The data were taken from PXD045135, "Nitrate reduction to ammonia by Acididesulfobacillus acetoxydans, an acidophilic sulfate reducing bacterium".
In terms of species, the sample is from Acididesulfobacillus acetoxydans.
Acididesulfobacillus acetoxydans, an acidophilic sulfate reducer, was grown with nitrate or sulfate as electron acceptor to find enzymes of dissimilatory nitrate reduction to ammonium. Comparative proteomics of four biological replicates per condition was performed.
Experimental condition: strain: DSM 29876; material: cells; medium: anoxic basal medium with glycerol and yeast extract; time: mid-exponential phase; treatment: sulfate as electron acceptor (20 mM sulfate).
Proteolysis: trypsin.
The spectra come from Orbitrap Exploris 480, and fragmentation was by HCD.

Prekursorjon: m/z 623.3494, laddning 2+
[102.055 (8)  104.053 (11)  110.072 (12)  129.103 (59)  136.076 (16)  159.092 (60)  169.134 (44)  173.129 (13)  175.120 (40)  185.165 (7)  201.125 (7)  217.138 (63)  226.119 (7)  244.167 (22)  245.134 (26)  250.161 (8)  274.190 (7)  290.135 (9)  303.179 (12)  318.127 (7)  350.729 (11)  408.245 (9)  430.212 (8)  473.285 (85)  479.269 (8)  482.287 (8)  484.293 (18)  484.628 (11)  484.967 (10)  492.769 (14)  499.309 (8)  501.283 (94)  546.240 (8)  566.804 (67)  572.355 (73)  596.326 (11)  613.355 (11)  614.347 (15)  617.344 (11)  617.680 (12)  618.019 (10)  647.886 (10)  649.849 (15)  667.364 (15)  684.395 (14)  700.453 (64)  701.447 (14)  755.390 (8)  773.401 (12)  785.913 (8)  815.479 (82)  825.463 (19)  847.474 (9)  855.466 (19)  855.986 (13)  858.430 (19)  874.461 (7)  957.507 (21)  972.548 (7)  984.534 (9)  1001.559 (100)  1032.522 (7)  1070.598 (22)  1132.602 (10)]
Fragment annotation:
- imm(M), 104.05
- imm(W), 159.09
- y1, 175.12
- a2, 217.14
- b2, 245.13
- int(MW-CO), 290.14
- y2, 303.18
- int(MW), 318.13
- y6^2+, 350.73
- y7^2+, 408.25
- int(WDK), 430.21
- y4, 473.29
- y8-NH3^2+, 492.77
- y8^2+, 501.28
- b4, 546.24
- y9^2+, 566.80
- y5, 572.36
- precursor-H2O^2+, 614.35
- y6, 700.45
- b6-H2O, 755.39
- b6, 773.40
- y7, 815.48
- y8-NH3, 984.53
- y8, 1001.56
- y9, 1132.60
Peptide matches: {"LMWDKVGIQR": "very strong"}
Chemical formula: C56H92N16O14S; Precursor error: +11.5 ppm; Matched intensity: 62%; Backbone bonds with an ion: 8 of 9; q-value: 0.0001; Protein match: L-aspartate oxidase (DEACI_0555, A0A8S0WVX0); Protein positions: 458-467; Measured neutral mass: 1244.684 Da; Order taken from the database: G7-I8